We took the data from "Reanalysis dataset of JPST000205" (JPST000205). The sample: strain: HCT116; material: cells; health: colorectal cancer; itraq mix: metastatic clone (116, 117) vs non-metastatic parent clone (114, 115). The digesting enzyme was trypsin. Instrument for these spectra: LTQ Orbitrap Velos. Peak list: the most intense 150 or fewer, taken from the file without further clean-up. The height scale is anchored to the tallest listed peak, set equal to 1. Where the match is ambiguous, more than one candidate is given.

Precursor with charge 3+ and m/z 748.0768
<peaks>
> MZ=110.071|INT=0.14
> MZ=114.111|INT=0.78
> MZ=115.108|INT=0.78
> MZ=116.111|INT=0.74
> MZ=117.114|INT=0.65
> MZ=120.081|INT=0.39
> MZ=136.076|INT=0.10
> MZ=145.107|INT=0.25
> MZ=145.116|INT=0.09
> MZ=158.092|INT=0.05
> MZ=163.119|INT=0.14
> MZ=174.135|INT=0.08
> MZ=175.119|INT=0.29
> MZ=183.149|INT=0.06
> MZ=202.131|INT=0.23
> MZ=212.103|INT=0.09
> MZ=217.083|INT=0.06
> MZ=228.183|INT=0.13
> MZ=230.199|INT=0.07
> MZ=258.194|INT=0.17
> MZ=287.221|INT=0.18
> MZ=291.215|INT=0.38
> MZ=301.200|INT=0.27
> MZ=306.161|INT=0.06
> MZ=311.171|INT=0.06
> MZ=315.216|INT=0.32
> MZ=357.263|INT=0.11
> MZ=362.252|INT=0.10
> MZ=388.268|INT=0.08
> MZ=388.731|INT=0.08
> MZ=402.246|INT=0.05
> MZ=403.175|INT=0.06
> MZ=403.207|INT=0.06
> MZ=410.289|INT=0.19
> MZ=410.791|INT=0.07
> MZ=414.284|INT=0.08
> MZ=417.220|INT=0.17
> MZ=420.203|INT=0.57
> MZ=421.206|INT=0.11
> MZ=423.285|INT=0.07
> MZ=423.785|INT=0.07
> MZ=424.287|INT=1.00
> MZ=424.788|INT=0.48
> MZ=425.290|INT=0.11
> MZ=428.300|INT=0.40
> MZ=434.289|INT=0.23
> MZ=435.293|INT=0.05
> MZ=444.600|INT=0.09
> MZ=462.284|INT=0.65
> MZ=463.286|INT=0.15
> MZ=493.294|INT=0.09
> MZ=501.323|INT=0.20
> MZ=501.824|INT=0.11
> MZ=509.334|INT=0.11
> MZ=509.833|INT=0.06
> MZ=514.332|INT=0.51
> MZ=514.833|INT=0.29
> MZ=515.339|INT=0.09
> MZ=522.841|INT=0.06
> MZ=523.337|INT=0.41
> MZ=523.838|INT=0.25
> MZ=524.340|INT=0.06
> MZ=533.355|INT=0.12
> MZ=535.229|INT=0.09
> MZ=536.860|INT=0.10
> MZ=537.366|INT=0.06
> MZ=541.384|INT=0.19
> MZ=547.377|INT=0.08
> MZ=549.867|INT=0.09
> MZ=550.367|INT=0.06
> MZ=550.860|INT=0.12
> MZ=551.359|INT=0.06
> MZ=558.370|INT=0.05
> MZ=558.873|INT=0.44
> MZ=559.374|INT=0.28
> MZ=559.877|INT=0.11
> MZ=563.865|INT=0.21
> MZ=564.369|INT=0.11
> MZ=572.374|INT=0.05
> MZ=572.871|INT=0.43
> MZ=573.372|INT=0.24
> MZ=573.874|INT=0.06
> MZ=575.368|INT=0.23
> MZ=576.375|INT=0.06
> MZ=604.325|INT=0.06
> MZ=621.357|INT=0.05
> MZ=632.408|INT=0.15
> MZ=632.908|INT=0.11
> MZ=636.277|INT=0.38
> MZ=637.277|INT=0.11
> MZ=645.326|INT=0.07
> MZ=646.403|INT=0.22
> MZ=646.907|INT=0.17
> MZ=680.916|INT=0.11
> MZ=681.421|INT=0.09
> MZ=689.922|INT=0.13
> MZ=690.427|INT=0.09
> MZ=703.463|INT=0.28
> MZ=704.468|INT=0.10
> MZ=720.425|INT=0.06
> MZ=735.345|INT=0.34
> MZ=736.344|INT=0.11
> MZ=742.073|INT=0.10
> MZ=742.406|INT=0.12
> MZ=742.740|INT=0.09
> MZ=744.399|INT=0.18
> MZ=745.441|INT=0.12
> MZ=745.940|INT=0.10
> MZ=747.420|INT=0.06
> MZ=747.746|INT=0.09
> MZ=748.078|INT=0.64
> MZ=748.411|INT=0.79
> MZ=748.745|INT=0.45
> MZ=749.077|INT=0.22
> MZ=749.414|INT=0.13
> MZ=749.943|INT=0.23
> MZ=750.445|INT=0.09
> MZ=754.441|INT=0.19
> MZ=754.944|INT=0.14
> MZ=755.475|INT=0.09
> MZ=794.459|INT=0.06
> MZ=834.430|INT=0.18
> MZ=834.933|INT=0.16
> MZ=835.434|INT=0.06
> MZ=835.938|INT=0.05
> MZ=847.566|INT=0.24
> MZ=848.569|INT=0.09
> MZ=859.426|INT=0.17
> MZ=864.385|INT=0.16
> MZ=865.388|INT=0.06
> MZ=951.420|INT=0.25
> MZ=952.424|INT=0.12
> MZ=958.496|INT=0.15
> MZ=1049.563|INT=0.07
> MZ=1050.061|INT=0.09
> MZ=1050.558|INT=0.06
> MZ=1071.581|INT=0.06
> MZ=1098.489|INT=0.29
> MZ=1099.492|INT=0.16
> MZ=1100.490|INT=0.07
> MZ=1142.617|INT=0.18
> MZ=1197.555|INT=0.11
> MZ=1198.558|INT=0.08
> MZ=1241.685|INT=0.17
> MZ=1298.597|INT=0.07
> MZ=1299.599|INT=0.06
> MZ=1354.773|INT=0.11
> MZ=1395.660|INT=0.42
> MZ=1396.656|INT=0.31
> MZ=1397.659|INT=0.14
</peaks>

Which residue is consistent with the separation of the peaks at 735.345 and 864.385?
The difference is 129.040, which corresponds to glutamate (E), residue mass 129.043.

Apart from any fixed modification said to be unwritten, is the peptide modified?
Yes: an iTRAQ 4-plex tag on the N-terminus and an iTRAQ 4-plex tag on K5.

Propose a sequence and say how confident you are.
1. (itraq4)-GLFIK(itraq4)PTVFSEVTDNMR | high, 99%

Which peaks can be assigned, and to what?
tag reporter 114.11; tag reporter 115.11; tag reporter 116.11; tag reporter 117.11; Imm-F 120.08; tag ion 145.11; y1-NH3 158.09; a1 174.14; y1 175.12; b1 202.13; int(SE) 217.08; a2 287.22; y2 306.16; b2 315.22; y3-NH3 403.18; y3 420.20; y3 iso1 421.21; b5++ 424.29; b5++ iso1 424.79; b5++ iso2 425.29; a3 434.29; a3 iso1 435.29; b3 462.28; b3 iso1 463.29; b7-H2O++ 514.33; b7-H2O++ iso1 514.83; b7-H2O++ iso2 515.34; b7++ 523.34; b7++ iso1 523.84; b7++ iso2 524.34; int(FIK(itraq4)) 533.36; y4 535.23; a4 547.38; b8-H2O++ 563.87; b8-H2O++ iso1 564.37; b8++ 572.87; b8++ iso1 573.37; b8++ iso2 573.87; b4 575.37; b4 iso1 576.38; y5 636.28; y5 iso1 637.28; b9++ 646.40; b9++ iso1 646.91; b10-H2O++ 680.92; b10-H2O++ iso1 681.42; b10++ 689.92; b10++ iso1 690.43; y6 735.35; y6 iso1 736.34; parent-H2O+++ 742.07; parent-H2O+++ iso1 742.41; parent-H2O+++ iso2 742.74; b11-H2O++ 745.44; b11-H2O++ iso1 745.94; parent+++ 748.08; parent+++ iso1 748.41; parent+++ iso2 748.75; parent+++ iso3 749.08; b11++ 754.44; b11++ iso1 754.94; y13++ 834.43; y13++ iso1 834.93; y13++ iso2 835.43; y13++ iso3 835.94; b5 847.57; b5 iso1 848.57; y7 864.39; y7 iso1 865.39; y8 951.42; y8 iso1 952.42; y9 1098.49; y9 iso1 1099.49; y9 iso2 1100.49; y10 1197.56; y10 iso1 1198.56; y11 1298.60; y11 iso1 1299.60; y12 1395.66; y12 iso1 1396.66; y12 iso2 1397.66

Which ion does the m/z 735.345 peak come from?
At m/z 735.345 the ion is y6, which denotes the last 6 residues (VTDNMR), charge 1+.